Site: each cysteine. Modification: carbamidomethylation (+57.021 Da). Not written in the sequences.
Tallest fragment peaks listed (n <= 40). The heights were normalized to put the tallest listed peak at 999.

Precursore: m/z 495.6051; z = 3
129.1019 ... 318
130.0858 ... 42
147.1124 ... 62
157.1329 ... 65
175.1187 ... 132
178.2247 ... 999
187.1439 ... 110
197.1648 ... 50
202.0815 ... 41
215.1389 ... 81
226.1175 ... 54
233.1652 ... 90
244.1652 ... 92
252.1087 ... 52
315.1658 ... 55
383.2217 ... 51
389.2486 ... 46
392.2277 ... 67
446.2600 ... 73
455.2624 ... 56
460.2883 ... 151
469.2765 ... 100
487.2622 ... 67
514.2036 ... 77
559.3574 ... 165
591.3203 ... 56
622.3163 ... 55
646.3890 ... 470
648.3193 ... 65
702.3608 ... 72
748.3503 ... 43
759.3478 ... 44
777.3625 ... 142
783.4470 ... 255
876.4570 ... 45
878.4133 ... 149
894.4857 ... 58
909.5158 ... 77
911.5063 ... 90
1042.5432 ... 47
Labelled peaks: 175.1187 is y1, 389.2486 is y3, 460.2883 is y4, 559.3574 is y5, 646.3890 is y6, 783.4470 is y7, 392.2277 is y7++, 911.5063 is y8, 1042.5432 is y9, 622.3163 is y11++, 702.3608 is b6, 383.2217 is y7-H2O++, 894.4857 is y8-NH3, 315.1658 is int LNS
Peptide call: KLNSMQHSVATLR
Confidence: very high
PTMs: none
Theoretical neutral mass: 1483.7929 Da
Error: +0.4 ppm
Order taken from the database: K1-L2, N3-S4, T11-L12

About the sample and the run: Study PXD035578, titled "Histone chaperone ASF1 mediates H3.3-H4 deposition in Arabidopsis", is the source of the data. Sample origin: Arabidopsis thaliana. Sample details: strain: Col-0; method: IP-MS, 140 min gradient, Orbitrap. Proteins were proteolysed with trypsin. Fragmentation used: HCD.